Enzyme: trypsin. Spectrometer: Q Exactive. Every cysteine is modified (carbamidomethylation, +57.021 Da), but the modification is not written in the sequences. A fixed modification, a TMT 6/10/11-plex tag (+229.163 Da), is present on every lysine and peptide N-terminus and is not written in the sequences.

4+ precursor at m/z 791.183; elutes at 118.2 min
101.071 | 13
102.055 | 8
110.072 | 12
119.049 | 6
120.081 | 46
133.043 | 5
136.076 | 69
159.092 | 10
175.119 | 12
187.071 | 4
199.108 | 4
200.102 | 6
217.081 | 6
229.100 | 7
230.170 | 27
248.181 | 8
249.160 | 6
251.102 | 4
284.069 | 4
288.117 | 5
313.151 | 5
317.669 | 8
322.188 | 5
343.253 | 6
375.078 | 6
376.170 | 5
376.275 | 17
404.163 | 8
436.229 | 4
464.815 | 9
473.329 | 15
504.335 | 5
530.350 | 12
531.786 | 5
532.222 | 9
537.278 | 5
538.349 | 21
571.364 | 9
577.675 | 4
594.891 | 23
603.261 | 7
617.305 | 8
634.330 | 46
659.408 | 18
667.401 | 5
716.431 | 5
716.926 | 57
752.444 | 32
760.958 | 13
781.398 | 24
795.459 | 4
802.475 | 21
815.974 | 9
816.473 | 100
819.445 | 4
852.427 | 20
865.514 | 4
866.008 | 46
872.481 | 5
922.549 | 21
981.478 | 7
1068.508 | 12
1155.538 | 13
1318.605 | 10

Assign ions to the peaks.
175.12 (y1 +R); 322.19 (y2 +F); 436.23 (y3 +N); 537.28 (y4 +T); 634.33 (y5 +P); 317.67 (y5^2+); 781.40 (y6 +F); 852.43 (y7 +A); 981.48 (y8 +E); 1068.51 (y9 +S); 1155.54 (y10 +S); 1318.61 (y11 +Y); 343.25 (b1 +L); 571.36 (b3 +LD); 464.82 (b4^2+ +K); 538.35 (b5^2+ +F); 594.89 (b6^2+ +I); 659.41 (b7^2+ +E); 716.93 (b8^2+ +D); 752.44 (b9^2+ +A); 816.47 (b10^2+ +Q); 866.01 (b11^2+ +V); 922.55 (b12^2+ +L); 617.31 (y5-17); 187.07 (DA internal); 199.11 (PT internal); 200.10 (AQ internal); 217.08 (SE internal); 251.10 (YS internal); 288.12 (SEA internal); 313.15 (PTN internal); 101.07 (imm(Q)); 102.06 (imm(E)); 120.08 (imm(F)); 136.08 (imm(Y)); 230.17 (whole tag)

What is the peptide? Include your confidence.
LLDKFIEDAQVLYSSEAFPTNFR (highly likely, 90%)

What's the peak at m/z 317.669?
The peak at m/z 317.669 is the ion y5^2+, which here means the last 5 residues (PTNFR), charge 2+.